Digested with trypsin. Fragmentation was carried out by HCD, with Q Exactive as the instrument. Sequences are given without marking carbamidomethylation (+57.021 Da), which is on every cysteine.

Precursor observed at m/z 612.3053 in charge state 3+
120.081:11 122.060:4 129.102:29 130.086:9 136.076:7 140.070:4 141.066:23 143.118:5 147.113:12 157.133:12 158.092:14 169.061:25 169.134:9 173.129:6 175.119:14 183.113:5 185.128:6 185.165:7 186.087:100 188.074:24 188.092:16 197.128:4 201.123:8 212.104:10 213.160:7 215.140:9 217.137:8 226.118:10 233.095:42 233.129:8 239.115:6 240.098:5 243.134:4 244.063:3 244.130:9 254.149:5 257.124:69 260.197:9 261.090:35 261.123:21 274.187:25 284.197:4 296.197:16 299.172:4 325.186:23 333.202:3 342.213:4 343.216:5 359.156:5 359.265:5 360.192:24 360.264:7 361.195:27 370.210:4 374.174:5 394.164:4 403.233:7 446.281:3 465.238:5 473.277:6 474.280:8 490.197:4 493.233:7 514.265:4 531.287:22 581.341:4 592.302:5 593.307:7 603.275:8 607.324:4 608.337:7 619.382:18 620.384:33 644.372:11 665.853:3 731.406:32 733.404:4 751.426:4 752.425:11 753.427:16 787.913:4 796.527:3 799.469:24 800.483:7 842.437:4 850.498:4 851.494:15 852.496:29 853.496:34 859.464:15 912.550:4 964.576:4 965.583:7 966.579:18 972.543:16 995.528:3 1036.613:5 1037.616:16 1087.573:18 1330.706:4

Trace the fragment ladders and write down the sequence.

Precursor m/z 612.3053, charge 3+, neutral mass 1833.894 Da.

y ions in order from the C-terminus, measured from water plus a proton (19.018):
y1 175.119: +156.101 = R
y2 274.187: +99.068 = V
y3 403.233: +129.046 = E
y4 531.287: +128.054 = Q
y5 644.372: +113.085 = L/I
y6 731.406: +87.034 = S
y7 859.464: +128.058 = Q
y8 972.543: +113.079 = L/I
y9 1087.573: +115.030 = D
y11 1330.706: +243.133 = a gap consistent with D + K, or R + S
Spacing between the final y ion and MH+: 504.20 = a gap, not read here

The b series goes from the N-terminus, and its starting value is a proton (1.007):
b2 261.090: +260.083 = a gap consistent with E + M
b3 374.174: +113.084 = L/I

From b 374.174, y 1330.706 and the neutral mass: 131.03 = M

The steps fix <gap 260.083>LM<gap 243.133>DLQSLQEVR, where a mass stands for residues that they leave open. Any L could be I.

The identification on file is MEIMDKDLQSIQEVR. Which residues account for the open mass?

The gap of 260.083 is ME, calculated 260.083.
The gap of 243.133 is DK, calculated 243.122.
Total: 1833.896 Da calculated, 1833.894 Da from the precursor.

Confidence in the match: firm
What each peak is: y1-17 at 158.092 | y1 at 175.119 | a2 at 233.095 | b2 at 261.090 | y2 at 274.187 | internal DKD at 359.156 | b3 at 374.174 | y3 at 403.233 | internal MDKD at 490.197 | y4-17 at 514.265 | y4 at 531.287 | y10^2 at 608.337 | y5 at 644.372 | y11^2 at 665.853 | y6 at 731.406 | y13^2 at 787.913 | y7-17 at 842.437 | y7 at 859.464 | y8 at 972.543 | y9 at 1087.573 | y11 at 1330.706